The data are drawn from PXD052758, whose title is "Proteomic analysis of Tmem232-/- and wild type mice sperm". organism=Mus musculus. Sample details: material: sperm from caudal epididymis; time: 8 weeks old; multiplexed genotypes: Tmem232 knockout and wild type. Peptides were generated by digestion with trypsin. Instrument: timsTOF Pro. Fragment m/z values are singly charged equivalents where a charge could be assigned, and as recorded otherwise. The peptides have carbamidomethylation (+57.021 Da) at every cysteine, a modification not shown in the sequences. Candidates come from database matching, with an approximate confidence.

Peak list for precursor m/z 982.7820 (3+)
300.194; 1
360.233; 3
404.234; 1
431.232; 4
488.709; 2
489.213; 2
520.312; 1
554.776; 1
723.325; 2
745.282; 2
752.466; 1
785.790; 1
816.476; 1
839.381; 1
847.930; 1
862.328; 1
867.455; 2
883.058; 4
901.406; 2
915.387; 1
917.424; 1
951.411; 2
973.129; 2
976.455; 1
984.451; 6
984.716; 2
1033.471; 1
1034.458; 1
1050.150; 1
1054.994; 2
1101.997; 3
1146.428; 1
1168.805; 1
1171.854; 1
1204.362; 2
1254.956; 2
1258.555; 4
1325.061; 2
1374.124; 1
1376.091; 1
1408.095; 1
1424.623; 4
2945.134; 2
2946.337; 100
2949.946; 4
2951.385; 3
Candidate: SLVMPSEHAILDNDGLYDPECDDKGR (probable)
PTMs: only the fixed ones | Molecular formula: C123H192N34O46S2 | Calculated monoisotopic mass: 2945.3171 Da | Precursor error: +2.4 ppm | Bond coverage: 7 of 25 | Precursor neutral mass: 2945.324 Da
Explained peaks:
300.194; 1 (b3+)
360.233; 3 (y3+)
404.234; 1 (?)
431.232; 4 (b4+)
488.709; 2 (y8++)
489.213; 2 (?)
520.312; 1 (?)
554.776; 1 (?)
723.325; 2 (?)
745.282; 2 (?)
752.466; 1 (?)
785.790; 1 (?)
816.476; 1 (?)
839.381; 1 (?)
847.930; 1 (?)
862.328; 1 (y7-NH3+)
867.455; 2 (?)
883.058; 4 (y23+++)
901.406; 2 (?)
915.387; 1 (?)
917.424; 1 (?)
951.411; 2 (?)
973.129; 2 (?)
976.455; 1 (?)
984.451; 6 (?)
984.716; 2 (?)
1033.471; 1 (y18++)
1034.458; 1 (?)
1050.150; 1 (?)
1054.994; 2 (?)
1101.997; 3 (y19++)
1146.428; 1 (?)
1168.805; 1 (?)
1171.854; 1 (?)
1204.362; 2 (?)
1254.956; 2 (?)
1258.555; 4 (y22++)
1325.061; 2 (?)
1374.124; 1 (?)
1376.091; 1 (?)
1408.095; 1 (?)
1424.623; 4 (y12+)
2945.134; 2 (?)
2946.337; 100 (precursor+)
2949.946; 4 (?)
2951.385; 3 (?)